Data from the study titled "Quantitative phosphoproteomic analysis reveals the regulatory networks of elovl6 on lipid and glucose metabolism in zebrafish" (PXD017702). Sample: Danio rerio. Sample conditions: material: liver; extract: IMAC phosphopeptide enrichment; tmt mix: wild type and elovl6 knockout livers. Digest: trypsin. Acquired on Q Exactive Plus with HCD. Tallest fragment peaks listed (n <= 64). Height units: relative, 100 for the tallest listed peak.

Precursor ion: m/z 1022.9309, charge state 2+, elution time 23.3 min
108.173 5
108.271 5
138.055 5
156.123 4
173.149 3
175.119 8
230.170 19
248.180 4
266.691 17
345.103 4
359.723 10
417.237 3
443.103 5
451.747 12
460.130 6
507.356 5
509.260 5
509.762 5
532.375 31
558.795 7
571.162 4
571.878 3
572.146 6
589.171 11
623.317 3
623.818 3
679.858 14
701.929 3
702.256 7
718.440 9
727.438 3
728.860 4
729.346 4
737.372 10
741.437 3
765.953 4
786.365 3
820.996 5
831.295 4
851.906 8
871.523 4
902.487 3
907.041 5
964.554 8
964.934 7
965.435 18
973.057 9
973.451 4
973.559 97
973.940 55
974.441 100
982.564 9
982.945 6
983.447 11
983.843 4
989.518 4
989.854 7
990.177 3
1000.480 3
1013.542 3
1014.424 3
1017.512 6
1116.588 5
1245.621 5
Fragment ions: 175.119 y1; 230.170 whole tag; 345.103 int. DND; 460.130 int. DNDD; 509.260 y7-98(2+); 509.762 y7-98(2+) M+1; 532.375 y2; 558.795 y8-98(2+); 571.162 b5-18; 572.146 b5-17; 589.171 b5; 623.317 y9-98(2+); 623.818 y9-98(2+) M+1; 679.858 y10-98(2+); 702.256 b6; 718.440 y4; 728.860 y10(2+); 737.372 y11-98(2+); 786.365 y11(2+); 831.295 b7; 851.906 y13-98(2+); 902.487 y6-98; 973.940 precursor-98(2+); 974.441 precursor-98(2+) M+1; 983.447 y6-17; 1000.480 y6; 1014.424 precursor-17(2+); 1017.512 y7-98; 1116.588 y8-98; 1245.621 y9-98
Matches: {"(+42.01)-SDNDDIEVDS(+79.97)DADK(+229.16)R": "very high"}
Calculated mass: 2043.8473 Da; Backbone bonds with an ion: 8 of 14; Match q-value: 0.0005; Protein: Isoform Short of Protein max (max, P52161-2); Location: 2-16; Protein's organism: Danio rerio; Stretches of unproven order: S1-D4, V8-D9, S10-D11, A12-D13